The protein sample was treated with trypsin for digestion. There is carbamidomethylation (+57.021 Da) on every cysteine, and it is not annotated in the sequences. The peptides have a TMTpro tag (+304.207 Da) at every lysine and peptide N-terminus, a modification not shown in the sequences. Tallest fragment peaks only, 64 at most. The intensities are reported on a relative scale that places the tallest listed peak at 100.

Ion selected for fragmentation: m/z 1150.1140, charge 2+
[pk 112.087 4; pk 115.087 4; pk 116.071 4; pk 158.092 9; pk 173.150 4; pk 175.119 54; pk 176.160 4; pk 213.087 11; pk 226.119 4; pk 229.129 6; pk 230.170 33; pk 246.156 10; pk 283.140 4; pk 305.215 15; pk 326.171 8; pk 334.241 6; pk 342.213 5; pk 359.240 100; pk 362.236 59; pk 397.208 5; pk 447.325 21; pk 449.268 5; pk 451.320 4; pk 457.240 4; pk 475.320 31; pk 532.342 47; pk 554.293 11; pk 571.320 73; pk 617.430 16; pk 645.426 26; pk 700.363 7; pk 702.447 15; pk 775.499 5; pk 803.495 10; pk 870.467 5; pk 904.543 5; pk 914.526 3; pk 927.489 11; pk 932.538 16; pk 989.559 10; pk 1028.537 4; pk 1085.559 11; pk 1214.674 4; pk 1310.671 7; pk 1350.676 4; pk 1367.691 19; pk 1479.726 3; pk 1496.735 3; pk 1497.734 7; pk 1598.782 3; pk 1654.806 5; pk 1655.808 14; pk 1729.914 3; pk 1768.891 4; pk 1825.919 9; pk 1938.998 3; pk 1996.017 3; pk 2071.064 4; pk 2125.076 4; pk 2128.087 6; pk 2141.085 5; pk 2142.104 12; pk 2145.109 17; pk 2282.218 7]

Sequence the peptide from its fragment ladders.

For precursor m/z 1150.1140 and charge 2+: neutral mass 2298.213 Da.

y series (read from the C-terminus; start 19.018, water plus a proton):
y1 175.119: +156.101 = R
y2 246.156: +71.037 = A
y3 359.240: +113.084 = L/I
y5 571.320: +212.080 = a gap, perhaps D + P
y6 700.363: +129.043 = E
y8 870.467: +170.104 = a gap, perhaps A + V, or G + L/I
y9 927.489: +57.022 = G
y10 1028.537: +101.048 = T
y11 1085.559: +57.022 = G
y13 1310.671: +225.112 = a gap, perhaps P + Q
y14 1367.691: +57.020 = G
y15 1496.735: +129.044 = E
y17 1654.806: +158.071 = a gap, perhaps A + S, or G + T
Delta (MH+ - last y): 644.41 = a gap (residues unknown)

b fragments, read from the N-terminus, starting with one proton (1.007):
b1 362.236: +361.229 = G with the terminal +304.21
b2 475.320: +113.084 = L/I
b3 532.342: +57.022 = G
b4 645.426: +113.084 = L/I
b5 702.447: +57.021 = G
b6 803.495: +101.048 = T
b7 932.538: +129.043 = E
b8 989.559: +57.021 = G
b10 1214.674: +225.115 = a gap, perhaps P + Q

So far the sequence reads GLGLGTEG{225.115}GTG{170.104}E{212.080}LAR, with masses in place of the unread parts. L stands for leucine or isoleucine, which have the same mass.

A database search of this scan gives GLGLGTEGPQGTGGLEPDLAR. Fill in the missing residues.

- PQ: calculated 225.111, observed 225.115
- GL: calculated 170.106, observed 170.104
- PD: calculated 212.080, observed 212.080
Total: 2298.214 Da calculated, 2298.213 Da from the precursor.

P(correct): 99%
Fragment assignments:
| m/z | ion |
|---|---|
| 359.240 | y3 |
| 571.320 | y5 |
| 362.236 | b1 |
| 175.119 | y1 |
| 532.342 | b3 |
| 475.320 | b2 |
| 645.426 | b4 |
| 447.325 | a2 |
| 1367.691 | y14 |
| 617.430 | a4 |
| 932.538 | b7 |
| 702.447 | b5 |
| 305.215 | tag ion |
| 213.087 | int. PD |
| 554.293 | y5-17 |
| 927.489 | y9 |
| 1085.559 | y11 |
| 803.495 | b6 |
| 989.559 | b8 |
| 246.156 | y2 |
| 158.092 | y1-17 |
| 326.171 | int. PDL |
| 700.363 | y6 |
| 1310.671 | y13 |
| 229.129 | y2-17 |
| 334.241 | a1 |
| 870.467 | y8 |
| 904.543 | a7 |
| 1654.806 | y17 |
| 342.213 | y3-17 |
| 397.208 | int. GLEP |
| 775.499 | a6 |
| 112.087 | immonium R-17 |
| 457.240 | y4-17 |
| 226.119 | int. PQ |
| 1350.676 | y14-17 |
| 1028.537 | y10 |
| 283.140 | int. GPQ |
| 1214.674 | b10 |
| 914.526 | b7-18 |
| 1496.735 | y15 |